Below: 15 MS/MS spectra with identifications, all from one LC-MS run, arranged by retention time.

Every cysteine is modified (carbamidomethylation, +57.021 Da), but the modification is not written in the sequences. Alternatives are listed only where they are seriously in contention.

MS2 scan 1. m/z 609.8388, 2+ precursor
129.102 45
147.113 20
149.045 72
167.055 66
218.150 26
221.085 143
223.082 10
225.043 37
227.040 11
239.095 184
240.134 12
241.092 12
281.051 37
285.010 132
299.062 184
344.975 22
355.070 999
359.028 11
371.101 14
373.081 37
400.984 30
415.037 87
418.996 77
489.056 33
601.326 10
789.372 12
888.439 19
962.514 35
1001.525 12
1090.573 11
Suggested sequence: KQTQSSEVLAK
Conf.: 0.90
Identified fragments: 147.11: y(1), 218.15: y(2), 962.51: y(9), 1090.57: y(10), 789.37: b(7), 888.44: b(8), 1001.53: b(9), 129.10: y(1)-H2O, 240.13: b(2)-NH3, 601.33: prec-NH3^2+

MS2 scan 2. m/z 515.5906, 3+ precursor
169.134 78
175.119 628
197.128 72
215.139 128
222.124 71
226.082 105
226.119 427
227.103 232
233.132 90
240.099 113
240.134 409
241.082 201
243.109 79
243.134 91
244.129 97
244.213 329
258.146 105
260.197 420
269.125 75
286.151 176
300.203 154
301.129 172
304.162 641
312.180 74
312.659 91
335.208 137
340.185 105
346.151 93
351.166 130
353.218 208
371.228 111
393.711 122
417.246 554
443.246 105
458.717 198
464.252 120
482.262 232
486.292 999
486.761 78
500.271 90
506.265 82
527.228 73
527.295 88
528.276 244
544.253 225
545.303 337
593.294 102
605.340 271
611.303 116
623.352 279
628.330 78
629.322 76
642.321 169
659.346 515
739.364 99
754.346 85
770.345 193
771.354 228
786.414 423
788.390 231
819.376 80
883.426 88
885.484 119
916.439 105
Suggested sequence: EKLEEQENQIER
Conf.: 0.99
Identified fragments: 175.12: y(1), 304.16: y(2), 417.25: y(3), 545.30: y(4), 659.35: y(5), 788.39: y(6), 916.44: y(7), 258.15: b(2), 371.23: b(3), 500.27: b(4), 286.15: y(2)-H2O, 527.30: y(4)-H2O, 528.28: y(4)-NH3, 642.32: y(5)-NH3, 240.13: b(2)-H2O, 353.22: b(3)-H2O, 482.26: b(4)-H2O, 611.30: b(5)-H2O, 739.36: b(6)-H2O, 215.14: int. LE-CO, 243.11: int. NQ, 243.13: int. LE
Further peaks fit a co-eluting peptide: GSVYHPEIK (2+), giving 244.13: b(3), 260.20: y(2), 486.29: y(4), 544.25: b(5), 623.35: y(5), 770.35: b(7), 786.41: y(6), 883.43: b(8), 885.48: y(7)

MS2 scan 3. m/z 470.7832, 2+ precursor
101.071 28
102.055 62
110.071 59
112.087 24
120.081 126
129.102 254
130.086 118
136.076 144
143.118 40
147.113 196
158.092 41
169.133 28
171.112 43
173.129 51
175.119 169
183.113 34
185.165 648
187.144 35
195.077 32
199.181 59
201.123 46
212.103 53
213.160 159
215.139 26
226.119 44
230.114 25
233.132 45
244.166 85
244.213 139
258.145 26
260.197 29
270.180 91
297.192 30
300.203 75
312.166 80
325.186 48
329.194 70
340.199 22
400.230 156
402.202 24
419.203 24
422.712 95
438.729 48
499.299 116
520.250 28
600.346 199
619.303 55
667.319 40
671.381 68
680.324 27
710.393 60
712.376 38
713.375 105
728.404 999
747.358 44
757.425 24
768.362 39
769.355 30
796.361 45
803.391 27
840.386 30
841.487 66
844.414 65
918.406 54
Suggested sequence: VIGATVAPGR
Conf.: 0.99
Identified fragments: 175.12: y(1), 329.19: y(3), 400.23: y(4), 499.30: y(5), 600.35: y(6), 671.38: y(7), 728.40: y(8), 841.49: y(9), 213.16: b(2), 270.18: b(3), 158.09: y(1)-NH3, 312.17: y(3)-NH3, 710.39: y(8)-H2O, 185.17: a(2), 143.12: int. IG-CO, 171.11: int. IG, 173.13: int. TV-CO, 183.11: int. TV-H2O, 201.12: int. TV, 212.10: int. GAT-H2O, 226.12: int. APG, 230.11: int. GAT, 325.19: int. VAPG, 112.09: imm R-NH3

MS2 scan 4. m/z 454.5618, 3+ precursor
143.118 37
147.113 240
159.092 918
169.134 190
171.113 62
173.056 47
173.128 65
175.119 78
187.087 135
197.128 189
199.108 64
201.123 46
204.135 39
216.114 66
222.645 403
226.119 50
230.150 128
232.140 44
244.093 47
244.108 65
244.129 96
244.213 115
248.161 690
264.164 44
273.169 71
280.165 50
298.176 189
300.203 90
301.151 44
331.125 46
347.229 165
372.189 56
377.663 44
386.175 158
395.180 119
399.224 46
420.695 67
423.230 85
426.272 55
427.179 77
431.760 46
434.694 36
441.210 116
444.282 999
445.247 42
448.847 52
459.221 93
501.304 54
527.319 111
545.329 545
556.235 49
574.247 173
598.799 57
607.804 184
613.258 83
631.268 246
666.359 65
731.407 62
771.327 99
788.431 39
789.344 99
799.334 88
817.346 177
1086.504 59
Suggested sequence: KDGASDGWTPVTK
Conf.: 0.99
Identified fragments: 147.11: y(1), 248.16: y(2), 347.23: y(3), 444.28: y(4), 222.65: y(4)^2+, 545.33: y(5), 273.17: y(5)^2+, 731.41: y(6), 788.43: y(7), 244.13: b(2), 301.15: b(3), 372.19: b(4), 459.22: b(5), 574.25: b(6), 631.27: b(7), 817.35: b(8), 230.15: y(2)-H2O, 426.27: y(4)-H2O, 527.32: y(5)-H2O, 264.16: y(5)-H2O^2+, 226.12: b(2)-H2O, 441.21: b(5)-H2O, 556.24: b(6)-H2O, 613.26: b(7)-H2O, 799.33: b(8)-H2O, 169.13: int. PV-CO, 171.11: int. TP-CO, 173.06: int. DG, 173.13: int. VT-CO, 197.13: int. PV, 199.11: int. TP, 201.12: int. VT, 216.11: int. GW-CO, 244.09: int. DGA, 244.11: int. GW, 280.17: int. TPV-H2O, 298.18: int. TPV, 331.13: int. DGAS, 399.22: int. TPVT, 159.09: imm W

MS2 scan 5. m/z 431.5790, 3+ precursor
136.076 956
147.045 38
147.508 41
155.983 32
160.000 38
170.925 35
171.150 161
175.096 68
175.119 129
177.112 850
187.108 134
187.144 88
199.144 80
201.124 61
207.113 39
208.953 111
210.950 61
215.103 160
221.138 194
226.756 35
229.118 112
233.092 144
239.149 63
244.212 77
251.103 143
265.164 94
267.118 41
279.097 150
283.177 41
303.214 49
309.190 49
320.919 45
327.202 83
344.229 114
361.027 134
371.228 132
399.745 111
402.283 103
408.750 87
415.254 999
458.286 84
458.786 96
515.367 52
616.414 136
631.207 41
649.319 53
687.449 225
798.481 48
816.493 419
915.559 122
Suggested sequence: YDVVEATIVKR
Conf.: 0.99
Identified fragments: 175.12: y(1), 303.21: y(2), 402.28: y(3), 515.37: y(4), 616.41: y(5), 687.45: y(6), 344.23: y(6)^2+, 816.49: y(7), 408.75: y(7)^2+, 915.56: y(8), 458.29: y(8)^2+, 279.10: b(2), 798.48: y(7)-H2O, 399.75: y(7)-H2O^2+, 251.10: a(2), 136.08: imm Y, 458.79: y(8)^2+ isotope

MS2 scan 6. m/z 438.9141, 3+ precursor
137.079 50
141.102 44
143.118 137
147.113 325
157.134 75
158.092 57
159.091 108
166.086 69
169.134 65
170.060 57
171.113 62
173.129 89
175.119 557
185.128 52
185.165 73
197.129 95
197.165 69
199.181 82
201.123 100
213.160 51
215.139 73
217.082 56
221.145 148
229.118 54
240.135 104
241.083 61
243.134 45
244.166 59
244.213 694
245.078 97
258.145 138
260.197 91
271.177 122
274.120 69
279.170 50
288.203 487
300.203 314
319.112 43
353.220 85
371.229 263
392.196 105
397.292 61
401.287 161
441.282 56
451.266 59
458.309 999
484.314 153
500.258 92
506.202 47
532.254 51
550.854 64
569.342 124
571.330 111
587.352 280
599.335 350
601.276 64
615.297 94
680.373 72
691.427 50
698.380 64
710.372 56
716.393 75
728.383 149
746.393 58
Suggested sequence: KEIIDEEGLIR
Conf.: 0.99
Identified fragments: 175.12: y(1), 288.20: y(2), 401.29: y(3), 458.31: y(4), 587.35: y(5), 716.39: y(6), 258.15: b(2), 371.23: b(3), 484.31: b(4), 599.34: b(5), 728.38: b(6), 158.09: y(1)-NH3, 271.18: y(2)-NH3, 441.28: y(4)-NH3, 221.15: y(4)-NH3^2+, 569.34: y(5)-H2O, 698.38: y(6)-H2O, 240.14: b(2)-H2O, 353.22: b(3)-H2O, 710.37: b(6)-H2O, 143.12: int. GL-CO, 171.11: int. GL, 201.12: int. ID-CO, 215.14: int. EI-CO, 217.08: int. DE-CO, 229.12: int. ID, 243.13: int. EI, 245.08: int. DE

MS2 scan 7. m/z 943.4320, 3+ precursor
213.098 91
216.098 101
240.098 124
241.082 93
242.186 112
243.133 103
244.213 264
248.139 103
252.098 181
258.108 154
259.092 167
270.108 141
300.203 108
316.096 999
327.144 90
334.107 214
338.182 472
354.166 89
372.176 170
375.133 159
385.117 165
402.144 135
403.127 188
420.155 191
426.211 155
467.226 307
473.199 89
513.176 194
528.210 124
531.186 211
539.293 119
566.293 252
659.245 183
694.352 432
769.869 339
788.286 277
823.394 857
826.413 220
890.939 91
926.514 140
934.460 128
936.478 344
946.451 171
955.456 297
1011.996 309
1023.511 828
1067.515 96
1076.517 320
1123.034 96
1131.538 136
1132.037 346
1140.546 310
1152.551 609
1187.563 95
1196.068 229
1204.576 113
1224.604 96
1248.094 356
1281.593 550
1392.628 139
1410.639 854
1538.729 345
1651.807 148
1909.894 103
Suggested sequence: EGM(ox)SQQEIEELKEEESIEQVEYR
Conf.: 0.99
Identified fragments: 338.18: y(2), 467.23: y(3), 566.29: y(4), 694.35: y(5), 823.39: y(6), 936.48: y(7), 1023.51: y(8), 1152.55: y(9), 1281.59: y(10), 1410.64: y(11), 1538.73: y(12), 769.87: y(12)^2+, 1651.81: y(13), 826.41: y(13)^2+, 890.94: y(14)^2+, 1909.89: y(15), 955.46: y(15)^2+, 1012.00: y(16)^2+, 1076.52: y(17)^2+, 1140.55: y(18)^2+, 1204.58: y(19)^2+, 1248.09: y(20)^2+, 334.11: b(3), 1392.63: y(11)-H2O, 946.45: y(15)-H2O^2+, 1067.52: y(17)-H2O^2+, 1131.54: y(18)-H2O^2+, 1132.04: y(18)-NH3^2+, 1196.07: y(19)-NH3^2+, 270.11: b(3)-CH4SO, 316.10: b(3)-H2O, 403.13: b(4)-H2O, 531.19: b(5)-H2O, 659.25: b(6)-H2O, 788.29: b(7)-H2O, 216.10: int. SQ, 240.10: int. QE-H2O, 241.08: int. EE-H2O, 242.19: int. LK, 243.13: int. EI, 258.11: int. QE, 259.09: int. EE, 354.17: int. EIE-H2O, 372.18: int. EIE, 420.16: int. GM(ox)SQ, 473.20: int. SQQE

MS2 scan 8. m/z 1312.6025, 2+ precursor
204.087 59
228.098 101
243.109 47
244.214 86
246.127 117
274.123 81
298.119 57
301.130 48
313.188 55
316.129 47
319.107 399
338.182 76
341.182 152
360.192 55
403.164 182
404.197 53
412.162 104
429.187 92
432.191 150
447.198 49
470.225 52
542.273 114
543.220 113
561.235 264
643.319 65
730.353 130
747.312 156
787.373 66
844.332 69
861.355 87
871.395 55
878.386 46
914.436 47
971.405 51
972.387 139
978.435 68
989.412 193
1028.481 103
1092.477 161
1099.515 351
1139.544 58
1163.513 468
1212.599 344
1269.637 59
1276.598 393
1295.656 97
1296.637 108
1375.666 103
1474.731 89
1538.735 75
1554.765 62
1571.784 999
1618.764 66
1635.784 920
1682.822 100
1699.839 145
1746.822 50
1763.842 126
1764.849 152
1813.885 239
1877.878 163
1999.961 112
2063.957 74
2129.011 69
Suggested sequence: SACIEWNQPYVIANTM(ox)STGFYR
Conf.: 0.99
Identified fragments: 338.18: y(2), 542.27: y(4), 643.32: y(5), 730.35: y(6), 978.44: y(8), 1092.48: y(9), 1163.51: y(10), 1276.60: y(11), 1375.67: y(12), 1538.74: y(13), 1635.78: y(14), 1763.84: y(15), 1877.88: y(16), 2063.96: y(17), 319.11: b(3), 432.19: b(4), 561.24: b(5), 747.31: b(6), 861.36: b(7), 989.41: b(8), 914.44: y(8)-CH4SO, 1028.48: y(9)-CH4SO, 1099.52: y(10)-CH4SO, 1212.60: y(11)-CH4SO, 1474.73: y(13)-CH4SO, 1571.78: y(14)-CH4SO, 1618.76: y(14)-NH3, 1699.84: y(15)-CH4SO, 1746.82: y(15)-NH3, 1813.89: y(16)-CH4SO, 1999.96: y(17)-CH4SO, 2129.01: y(18)-CH4SO, 543.22: b(5)-H2O, 844.33: b(7)-NH3, 971.41: b(8)-H2O, 972.39: b(8)-NH3, 404.20: a(4), 243.11: int. NQ, 246.13: int. CI-CO, 274.12: int. CI, 298.12: int. EW-H2O, 301.13: int. WN, 316.13: int. EW, 360.19: int. PYV, 403.16: int. CIE, 429.19: int. WNQ, 1764.85: y(15) isotope

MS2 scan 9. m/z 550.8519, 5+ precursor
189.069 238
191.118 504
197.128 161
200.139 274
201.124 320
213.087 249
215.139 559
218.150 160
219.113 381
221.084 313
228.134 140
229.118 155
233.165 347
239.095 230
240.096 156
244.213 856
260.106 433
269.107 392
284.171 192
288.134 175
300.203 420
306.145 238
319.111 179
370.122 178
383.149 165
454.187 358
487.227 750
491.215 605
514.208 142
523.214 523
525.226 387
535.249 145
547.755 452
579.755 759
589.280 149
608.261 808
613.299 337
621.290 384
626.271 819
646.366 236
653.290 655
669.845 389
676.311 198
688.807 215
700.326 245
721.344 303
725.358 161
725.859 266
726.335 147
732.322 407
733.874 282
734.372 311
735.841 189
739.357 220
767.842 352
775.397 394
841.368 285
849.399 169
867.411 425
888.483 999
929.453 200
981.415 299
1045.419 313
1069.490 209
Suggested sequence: MHNAATIAGMAFASAFLGM(ox)DHSM(ox)AHK
Conf.: 0.99
Identified fragments: 284.17: y(2), 589.28: y(5), 726.34: y(6), 841.37: y(7), 1045.42: y(9), 523.21: y(9)^2+, 579.76: y(10)^2+, 653.29: y(11)^2+, 688.81: y(12)^2+, 732.32: y(13)^2+, 767.84: y(14)^2+, 269.11: b(2), 383.15: b(3), 454.19: b(4), 525.23: b(5), 626.27: b(6), 739.36: b(7), 867.41: b(9), 1069.49: b(11), 535.25: b(11)^2+, 981.42: y(9)-CH4SO, 514.21: y(9)-H2O^2+, 547.76: y(10)-CH4SO^2+, 621.29: y(11)-CH4SO^2+, 700.33: y(13)-CH4SO^2+, 735.84: y(14)-CH4SO^2+, 608.26: b(6)-H2O, 721.34: b(7)-H2O, 849.40: b(9)-H2O, 491.22: b(10)-NH3^2+, 189.07: int. GM, 191.12: int. AF-CO, 197.13: int. TI-H2O, 215.14: int. TI, 219.11: int. AF, 260.11: int. AGM, 288.13: int. FAS-H2O, 306.15: int. FAS

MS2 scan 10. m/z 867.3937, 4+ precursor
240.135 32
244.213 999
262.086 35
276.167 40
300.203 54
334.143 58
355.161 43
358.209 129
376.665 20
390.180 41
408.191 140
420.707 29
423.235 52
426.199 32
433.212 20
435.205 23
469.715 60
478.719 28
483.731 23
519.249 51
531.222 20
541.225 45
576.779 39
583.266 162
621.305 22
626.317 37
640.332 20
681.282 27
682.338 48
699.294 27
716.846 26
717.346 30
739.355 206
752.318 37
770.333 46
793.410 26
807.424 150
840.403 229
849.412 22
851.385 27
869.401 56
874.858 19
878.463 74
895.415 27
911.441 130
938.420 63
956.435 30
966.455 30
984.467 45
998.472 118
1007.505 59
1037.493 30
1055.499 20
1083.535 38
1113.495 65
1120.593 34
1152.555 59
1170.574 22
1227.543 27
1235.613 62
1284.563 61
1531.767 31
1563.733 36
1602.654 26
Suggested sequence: ITPEQADGTAVSVVSM(ox)VYGNM(ox)GNDSATGVCFTR
Conf.: 0.99
Identified fragments: 276.17: y(2), 423.24: y(3), 583.27: y(4), 682.34: y(5), 739.36: y(6), 840.40: y(7), 420.71: y(7)^2+, 911.44: y(8), 998.47: y(9), 1113.50: y(10), 1227.54: y(11), 1284.56: y(12), 1602.65: y(15), 640.33: b(6), 984.47: b(10), 1083.54: b(11), 1170.57: b(12), 874.86: y(16)-NH3^2+, 895.42: b(9)-H2O, 966.46: b(10)-H2O, 1152.56: b(12)-H2O, 334.14: int. VSM(ox), 355.16: int. PEQ, 426.20: int. PEQA, 433.21: int. VVSM(ox), 541.23: int. PEQAD

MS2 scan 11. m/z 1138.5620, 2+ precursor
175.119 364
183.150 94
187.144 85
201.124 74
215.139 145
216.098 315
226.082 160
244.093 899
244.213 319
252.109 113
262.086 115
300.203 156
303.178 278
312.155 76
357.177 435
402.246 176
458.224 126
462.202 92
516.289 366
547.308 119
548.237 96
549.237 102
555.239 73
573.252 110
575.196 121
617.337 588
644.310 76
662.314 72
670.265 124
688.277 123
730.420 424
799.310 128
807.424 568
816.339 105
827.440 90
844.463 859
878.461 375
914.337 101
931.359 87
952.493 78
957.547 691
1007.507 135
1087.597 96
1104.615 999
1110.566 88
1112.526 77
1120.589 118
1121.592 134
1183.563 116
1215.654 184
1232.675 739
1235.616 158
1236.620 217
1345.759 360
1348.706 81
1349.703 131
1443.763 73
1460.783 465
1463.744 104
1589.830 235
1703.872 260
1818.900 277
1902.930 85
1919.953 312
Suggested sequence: NELTDNEDLQFLNLTNVQR
Conf.: 0.99
Identified fragments: 175.12: y(1), 303.18: y(2), 402.25: y(3), 516.29: y(4), 617.34: y(5), 730.42: y(6), 844.46: y(7), 957.55: y(8), 1104.62: y(9), 1232.68: y(10), 1345.76: y(11), 1460.78: y(12), 1589.83: y(13), 1703.87: y(14), 1818.90: y(15), 1919.95: y(16), 244.09: b(2), 357.18: b(3), 458.22: b(4), 573.25: b(5), 816.34: b(7), 931.36: b(8), 827.44: y(7)-NH3, 1087.60: y(9)-NH3, 1215.65: y(10)-NH3, 1443.76: y(12)-NH3, 1902.93: y(16)-NH3, 226.08: b(2)-H2O, 555.24: b(5)-H2O, 670.27: b(6)-NH3, 799.31: b(7)-NH3, 914.34: b(8)-NH3, 216.10: a(2), 187.14: int. LT-CO, 215.14: int. LT

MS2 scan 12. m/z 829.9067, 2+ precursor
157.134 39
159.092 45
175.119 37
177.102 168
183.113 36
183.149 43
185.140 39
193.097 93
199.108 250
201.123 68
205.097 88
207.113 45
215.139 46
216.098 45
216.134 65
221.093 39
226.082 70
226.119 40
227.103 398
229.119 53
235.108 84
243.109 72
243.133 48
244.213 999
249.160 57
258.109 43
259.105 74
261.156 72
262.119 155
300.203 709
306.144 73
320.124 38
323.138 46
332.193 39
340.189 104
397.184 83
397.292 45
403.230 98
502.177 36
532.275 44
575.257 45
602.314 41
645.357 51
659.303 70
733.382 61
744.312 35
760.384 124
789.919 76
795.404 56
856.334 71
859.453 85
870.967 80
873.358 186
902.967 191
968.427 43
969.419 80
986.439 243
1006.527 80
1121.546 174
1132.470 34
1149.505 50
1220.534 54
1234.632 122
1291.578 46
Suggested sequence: GFGYLDFVDLEAANK
Conf.: 0.99
Identified fragments: 261.16: y(2), 332.19: y(3), 403.23: y(4), 532.28: y(5), 645.36: y(6), 760.38: y(7), 859.45: y(8), 1006.53: y(9), 1121.55: y(10), 1234.63: y(11), 205.10: b(2), 262.12: b(3), 177.10: a(2)

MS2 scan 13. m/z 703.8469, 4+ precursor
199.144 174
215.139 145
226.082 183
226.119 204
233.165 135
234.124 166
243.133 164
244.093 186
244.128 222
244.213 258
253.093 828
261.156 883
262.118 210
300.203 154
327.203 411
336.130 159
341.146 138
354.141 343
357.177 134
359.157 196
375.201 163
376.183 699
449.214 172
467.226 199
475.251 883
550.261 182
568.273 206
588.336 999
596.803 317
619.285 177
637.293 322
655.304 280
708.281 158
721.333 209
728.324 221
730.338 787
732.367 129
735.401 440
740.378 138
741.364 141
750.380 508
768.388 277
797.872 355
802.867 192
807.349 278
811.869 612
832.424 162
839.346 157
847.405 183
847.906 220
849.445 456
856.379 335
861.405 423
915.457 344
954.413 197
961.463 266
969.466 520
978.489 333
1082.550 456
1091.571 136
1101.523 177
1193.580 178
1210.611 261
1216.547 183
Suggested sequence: DHTLTSLFGEDKDYVIENFLVDNK
Conf.: 0.99
Identified fragments: 261.16: y(2), 376.18: y(3), 475.25: y(4), 588.34: y(5), 735.40: y(6), 849.45: y(7), 978.49: y(8), 1091.57: y(9), 253.09: b(2), 354.14: b(3), 467.23: b(4), 568.27: b(5), 655.30: b(6), 768.39: b(7), 915.46: b(8), 1101.52: b(10), 1216.55: b(11), 730.34: b(13)^2+, 811.87: b(14)^2+, 861.41: b(15)^2+, 244.13: y(2)-NH3, 359.16: y(3)-NH3, 832.42: y(7)-NH3, 961.46: y(8)-NH3, 336.13: b(3)-H2O, 449.21: b(4)-H2O, 550.26: b(5)-H2O, 637.29: b(6)-H2O, 750.38: b(7)-H2O, 721.33: b(13)-H2O^2+, 802.87: b(14)-H2O^2+, 215.14: int. TL, 226.08: int. EN-H2O, 234.12: int. NF-CO, 243.13: int. IE, 244.09: int. EN, 262.12: int. NF, 357.18: int. IEN, 375.20: int. NFL

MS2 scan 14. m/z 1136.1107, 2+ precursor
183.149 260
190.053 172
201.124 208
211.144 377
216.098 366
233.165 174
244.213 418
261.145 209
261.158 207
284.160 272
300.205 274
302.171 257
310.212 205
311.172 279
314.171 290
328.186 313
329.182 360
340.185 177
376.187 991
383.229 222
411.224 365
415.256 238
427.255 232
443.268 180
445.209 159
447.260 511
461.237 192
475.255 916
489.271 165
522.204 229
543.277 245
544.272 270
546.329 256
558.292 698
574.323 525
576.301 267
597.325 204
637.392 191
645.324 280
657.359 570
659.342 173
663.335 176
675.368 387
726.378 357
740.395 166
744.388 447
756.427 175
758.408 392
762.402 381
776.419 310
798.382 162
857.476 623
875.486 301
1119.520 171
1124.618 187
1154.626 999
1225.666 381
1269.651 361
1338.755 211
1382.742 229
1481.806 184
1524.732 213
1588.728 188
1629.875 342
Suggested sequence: NTIVDVYQLTTTGLDLIYTK
Conf.: 0.90
Identified fragments: 411.22: y(3), 637.39: y(5), 1124.62: y(10), 1225.67: y(11), 1338.76: y(12), 1629.88: y(14), 216.10: b(2), 329.18: b(3), 543.28: b(5), 311.17: b(3)-H2O

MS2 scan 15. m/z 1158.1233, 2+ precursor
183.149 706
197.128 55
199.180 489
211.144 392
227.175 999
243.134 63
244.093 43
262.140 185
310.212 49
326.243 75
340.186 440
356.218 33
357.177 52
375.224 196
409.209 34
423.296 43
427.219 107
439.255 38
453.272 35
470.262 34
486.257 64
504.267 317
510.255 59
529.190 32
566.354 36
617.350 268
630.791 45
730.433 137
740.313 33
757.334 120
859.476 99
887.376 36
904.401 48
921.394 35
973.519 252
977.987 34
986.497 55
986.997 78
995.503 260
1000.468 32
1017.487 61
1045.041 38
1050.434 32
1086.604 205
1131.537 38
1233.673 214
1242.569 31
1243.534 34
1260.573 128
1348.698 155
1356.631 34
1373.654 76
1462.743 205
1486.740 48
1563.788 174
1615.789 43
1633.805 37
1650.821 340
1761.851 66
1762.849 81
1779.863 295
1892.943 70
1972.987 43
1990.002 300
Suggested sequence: LLVPIESTNDFLNEIIELDK
Conf.: 0.99
Identified fragments: 262.14: y(2), 375.22: y(3), 504.27: y(4), 617.35: y(5), 730.43: y(6), 859.48: y(7), 973.52: y(8), 1086.60: y(9), 1233.67: y(10), 1348.70: y(11), 1462.74: y(12), 1563.79: y(13), 1650.82: y(14), 1779.86: y(15), 1892.94: y(16), 1990.00: y(17), 995.50: y(17)^2+, 1045.04: y(18)^2+, 227.18: b(2), 326.24: b(3), 423.30: b(4), 486.26: y(4)-H2O, 1633.81: y(14)-NH3, 1761.85: y(15)-H2O, 1762.85: y(15)-NH3, 1972.99: y(17)-NH3, 986.50: y(17)-H2O^2+, 987.00: y(17)-NH3^2+, 199.18: a(2), 183.15: int. PI-CO, 197.13: int. VP, 211.14: int. PI, 243.13: int. IE, 244.09: int. NE, 310.21: int. LVP, 340.19: int. PIE, 356.22: int. EII, 357.18: int. LNE, 427.22: int. PIES, 439.26: int. VPIE, 470.26: int. LNEI

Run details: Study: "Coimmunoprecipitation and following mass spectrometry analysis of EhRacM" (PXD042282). The biological source of the sample is Entamoeba histolytica HM-1:IMSS. Sample conditions: strain: HM-1:IMSS; material: trophozoites; genotype: empty vector (pEhEx-HA mock); treatment: DSP crosslinking; medium: BIS medium; extract: anti-HA co-immunoprecipitation eluate. The sample was digested using trypsin. MS used: Orbitrap Fusion Lumos.